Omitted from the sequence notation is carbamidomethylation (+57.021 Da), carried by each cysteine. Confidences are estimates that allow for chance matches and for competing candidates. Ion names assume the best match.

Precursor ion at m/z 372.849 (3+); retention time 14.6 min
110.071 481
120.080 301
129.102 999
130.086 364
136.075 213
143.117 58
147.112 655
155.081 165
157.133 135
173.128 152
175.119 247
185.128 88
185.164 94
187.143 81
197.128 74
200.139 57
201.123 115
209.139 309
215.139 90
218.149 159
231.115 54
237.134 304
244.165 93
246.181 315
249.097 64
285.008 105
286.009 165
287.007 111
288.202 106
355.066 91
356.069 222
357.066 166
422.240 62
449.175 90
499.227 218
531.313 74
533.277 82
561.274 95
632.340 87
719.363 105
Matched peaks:
147.112	y1
218.149	y2
422.240	y4
129.102	y1-H2O
130.086	y1-NH3
200.139	y2-H2O
201.123	y2-NH3
533.277	y5-H2O
632.340	y6-H2O
449.175	b4-H2O
110.071	imm. H
120.080	imm. F
ID: EAEHVEGFAK (confidence 85%); anything else (confidence 15%)
Formula: C49H73N13O17
Monoisotopic mass: 1115.5247 Da
Matched intensity: 46%
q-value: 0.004
Observed mass: 1115.525 Da
Order taken from the database: E1-E6, G7-F8

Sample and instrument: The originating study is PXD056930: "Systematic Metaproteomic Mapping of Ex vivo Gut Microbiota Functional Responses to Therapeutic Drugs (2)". The protease here was trypsin. How were the spectra acquired? On Orbitrap Exploris 480, using HCD.